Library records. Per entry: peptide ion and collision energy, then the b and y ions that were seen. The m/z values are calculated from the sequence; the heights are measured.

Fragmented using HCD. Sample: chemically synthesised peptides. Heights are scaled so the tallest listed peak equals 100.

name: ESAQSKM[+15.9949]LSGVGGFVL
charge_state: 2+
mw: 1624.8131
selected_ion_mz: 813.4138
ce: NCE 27
productMz: [132.102,217.082,231.170,288.119,378.239,416.178,435.260,489.732,492.282,503.210,518.242,567.777,596.287,624.798,631.305,648.372,669.858,698.332,735.404,747.867,778.340,848.488,891.424,978.456,995.523,1035.478,1123.618,1134.546,1191.567,1210.650,1248.589,1338.709,1395.657]
RelativeIntensity: [5,8,87,6,8,19,2,2,13,10,15,27,28,100,8,10,2,63,9,17,9,3,22,18,2,15,5,36,9,12,37,2,23]
ion: ["y1","b2","y2","b3","y3","b4","y4","b9^2+","y5","b5","b10^2+","b11^2+","b12^2+","b13^2+","b6","y7","y13^2+","b14^2+","y8","b15^2+","b7","y9","b8","b9","y10","b10","y11","b11","b12","y12","b13","y13","b14"]

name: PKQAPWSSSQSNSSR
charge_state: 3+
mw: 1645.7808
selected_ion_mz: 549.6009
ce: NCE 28
productMz: [175.119,226.155,354.695,383.178,398.211,425.251,426.694,441.727,463.226,549.272,611.776,678.317,765.349,795.415,852.381,939.413,969.479]
RelativeIntensity: [6,13,20,12,21,18,8,15,33,100,33,42,41,12,32,24,11]
ion: ["y1","b2","b6^2+","y7^2+","b7^2+","b4","y8^2+","b8^2+","y4","b10^2+","y11^2+","y6","y7","b7","y8","y9","b9"]

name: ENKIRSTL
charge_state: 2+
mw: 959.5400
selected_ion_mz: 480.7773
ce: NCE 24
productMz: [132.102,233.150,244.093,320.182,321.190,359.235,364.706,372.188,415.230,416.256,476.283,485.272,589.367,641.373,717.462,728.405,829.453]
RelativeIntensity: [10,7,18,4,1,38,2,6,59,100,62,11,85,4,45,4,6]
ion: ["y1","y2","b2","y3","b5^2+","y6^2+","b6^2+","b3","b7^2+","y7^2+","y4","b4","y5","b5","y6","b6","b7"]

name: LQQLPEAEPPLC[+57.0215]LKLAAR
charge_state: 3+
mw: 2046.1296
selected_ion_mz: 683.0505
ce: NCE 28
productMz: [175.119,242.150,246.156,317.193,370.208,416.247,430.277,483.293,521.315,558.372,569.842,580.345,634.363,669.882,671.456,709.388,734.403,780.425,782.929,831.487,839.471,903.501,909.468,944.571,1041.624,1138.677,1267.719,1338.756,1467.799,1564.852]
RelativeIntensity: [1,29,1,1,41,1,2,13,2,1,50,1,2,6,1,1,4,1,100,2,12,7,1,1,5,35,3,3,1,2]
ion: ["y1","b2","y2","y3","b3","y7^2+","y4","b4","y9^2+","y5","y10^2+","b5","y11^2+","y12^2+","y6","b6","y13^2+","b7","y14^2+","y7","y15^2+","y16^2+","b8","y8","y9","y10","y11","y12","y13","y14"]

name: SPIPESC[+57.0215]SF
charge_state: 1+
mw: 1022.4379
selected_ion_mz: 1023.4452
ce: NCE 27
productMz: [185.092,253.118,298.176,413.149,500.181,524.271,611.304,629.224,726.276,771.334,839.360,858.366,936.413]
RelativeIntensity: [3,1,4,3,5,4,3,1,100,2,6,2,1]
ion: ["b2","y2","b3","y3","y4","b5","b6","y5","y6","b7","y7","b8","y8"]

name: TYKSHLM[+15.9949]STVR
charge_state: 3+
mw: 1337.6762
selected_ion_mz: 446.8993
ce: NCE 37
productMz: [175.119,265.118,274.187,309.156,375.235,430.226,462.267,473.742,480.245,537.790,609.302,617.304,619.322,722.387,859.445,946.477]
RelativeIntensity: [100,15,12,3,20,55,79,32,11,36,53,14,7,41,10,18]
ion: ["y1","b2","y2","b5^2+","y3","y7^2+","y4","y8^2+","b4","y9^2+","y5","b5","y10^2+","y6","y7","y8"]

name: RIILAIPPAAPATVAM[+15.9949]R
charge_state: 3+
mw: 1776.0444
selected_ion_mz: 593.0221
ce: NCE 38
productMz: [175.119,340.745,381.202,383.277,393.191,416.721,492.260,496.361,500.766,549.292,567.398,593.308,664.345,680.482,761.397,832.435,903.472,945.624,1000.524,1016.661]
RelativeIntensity: [12,2,10,2,6,2,4,10,4,15,79,19,11,100,32,6,7,8,12,10]
ion: ["y1","b6^2+","y7^2+","b3","y3","y8^2+","y4","b4","y10^2+","y11^2+","b5","y5","y6","b6","y7","y8","y9","b9","y10","b10"]

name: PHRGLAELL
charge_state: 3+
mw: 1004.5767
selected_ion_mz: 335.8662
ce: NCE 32
productMz: [132.102,224.624,235.119,245.186,281.166,316.685,381.206,391.220,448.242,561.326,632.363,761.405]
RelativeIntensity: [100,7,29,4,39,70,38,15,12,33,71,85]
ion: ["y1","b4^2+","b2","y2","b5^2+","b6^2+","b7^2+","b3","b4","b5","b6","b7"]

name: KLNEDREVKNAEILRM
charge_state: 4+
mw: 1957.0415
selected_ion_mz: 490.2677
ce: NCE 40
productMz: [150.058,242.186,243.140,306.159,419.243,443.225,487.776,492.759,532.328,556.807,600.299,610.656,613.828,661.370,679.882,732.407,737.396,801.917,846.450,858.939,974.545,984.511]
RelativeIntensity: [8,5,3,19,72,11,2,18,100,5,2,4,5,52,3,51,6,7,25,16,4,13]
ion: ["y1","b2","b4^2+","y2","y3","b7^2+","y8^2+","b8^2+","y4","b9^2+","b5","y15^3+","b10^2+","y5","y11^2+","y6","y12^2+","y13^2+","y7","y14^2+","y8","b8"]

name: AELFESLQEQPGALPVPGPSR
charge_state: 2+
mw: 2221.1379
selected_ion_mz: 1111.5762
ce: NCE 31
productMz: [175.119,201.087,314.171,359.204,416.225,461.239,513.278,590.282,612.346,677.314,709.399,790.398,822.483,893.520,918.457,950.542,1047.595,1175.653,1304.696,1432.754,1545.838,1632.870,1761.913,1908.981]
RelativeIntensity: [3,14,20,4,5,5,100,5,3,6,64,5,18,4,4,5,94,20,22,18,6,9,3,1]
ion: ["y1","b2","b3","y3","y4","b4","y5","b5","y6","b6","y7","b7","y8","y9","b8","y10","y11","y12","y13","y14","y15","y16","y17","y18"]

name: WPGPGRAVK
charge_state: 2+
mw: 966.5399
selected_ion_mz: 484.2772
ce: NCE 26
productMz: [147.113,246.181,284.139,314.200,341.161,342.711,391.238,411.224,627.394,684.415,781.468,821.442]
RelativeIntensity: [9,1,11,3,6,24,100,6,21,45,40,6]
ion: ["y1","y2","b2","y6^2+","b3","y7^2+","y8^2+","b8^2+","y6","y7","y8","b8"]

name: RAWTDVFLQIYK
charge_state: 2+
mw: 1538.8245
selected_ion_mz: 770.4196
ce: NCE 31
productMz: [147.113,310.176,423.260,438.722,495.264,551.319,559.293,630.299,664.403,729.368,811.471,876.436,910.540,989.520,1117.579,1230.663,1393.726]
RelativeIntensity: [49,91,24,19,29,8,14,31,6,54,5,75,8,48,100,70,23]
ion: ["y1","y2","y3","b7^2+","b8^2+","y4","b9^2+","b5","y5","b6","y6","b7","y7","b8","b9","b10","b11"]